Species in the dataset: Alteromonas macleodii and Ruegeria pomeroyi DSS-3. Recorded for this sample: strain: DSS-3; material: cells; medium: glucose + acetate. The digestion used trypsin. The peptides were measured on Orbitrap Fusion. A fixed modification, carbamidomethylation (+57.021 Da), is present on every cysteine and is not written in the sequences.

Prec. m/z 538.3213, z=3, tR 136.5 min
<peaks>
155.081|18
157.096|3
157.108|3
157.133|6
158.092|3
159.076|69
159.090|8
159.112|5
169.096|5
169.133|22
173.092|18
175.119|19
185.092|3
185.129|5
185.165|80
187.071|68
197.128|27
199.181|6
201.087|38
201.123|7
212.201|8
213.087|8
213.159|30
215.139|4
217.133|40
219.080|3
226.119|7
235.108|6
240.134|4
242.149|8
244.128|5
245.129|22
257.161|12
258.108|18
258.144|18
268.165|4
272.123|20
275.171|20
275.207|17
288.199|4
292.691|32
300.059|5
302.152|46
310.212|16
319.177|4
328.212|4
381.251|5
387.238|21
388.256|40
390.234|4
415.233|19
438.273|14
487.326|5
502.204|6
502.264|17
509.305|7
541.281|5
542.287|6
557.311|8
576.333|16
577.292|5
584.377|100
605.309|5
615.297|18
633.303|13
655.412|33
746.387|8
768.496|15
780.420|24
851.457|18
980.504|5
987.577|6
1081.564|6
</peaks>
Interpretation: IVPFGLSMLAPVLQK
ID confidence: secure, 99%
Could also be: none
PTMs: none | Formula: C77H129N17O18S | Error: -0.1 ppm | Intensity explained: 43% | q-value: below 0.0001 | Protein match: Acyl-CoA dehydrogenase family protein (SPO0774, Q5LVC8) | Location: 89-103 | Taxon: Ruegeria pomeroyi | Observed mass: 1611.942 Da | Order not fixed by the main ion series: I1-V2, F4-M8, Q14-K15
Interpreted peaks:
| m/z | ion |
|---|---|
| 185.165 | a2 |
| 213.159 | b2 |
| 257.161 | y2-H2O |
| 258.144 | y2-NH3 |
| 268.165 | APV internal |
| 275.171 | y2 |
| 292.691 | y5 2+ |
| 302.152 | PFG internal |
| 310.212 | b3 |
| 328.212 | y6 2+ |
| 381.251 | LAPV internal |
| 388.256 | y3 |
| 415.233 | PFGL internal |
| 438.273 | PVLQ internal |
| 487.326 | y4 |
| 502.264 | PFGLS internal |
| 584.377 | y5 |
| 633.303 | PFGLSM internal |
| 655.412 | y6 |
| 768.496 | y7 |
Apparently also in the isolation window: DAAEAATEAGFSVDKK (3+), giving b2 187.071, b3 258.108, y2 275.207, y3 390.234, y5 576.333, y7 780.420, y8 851.457, y9 980.504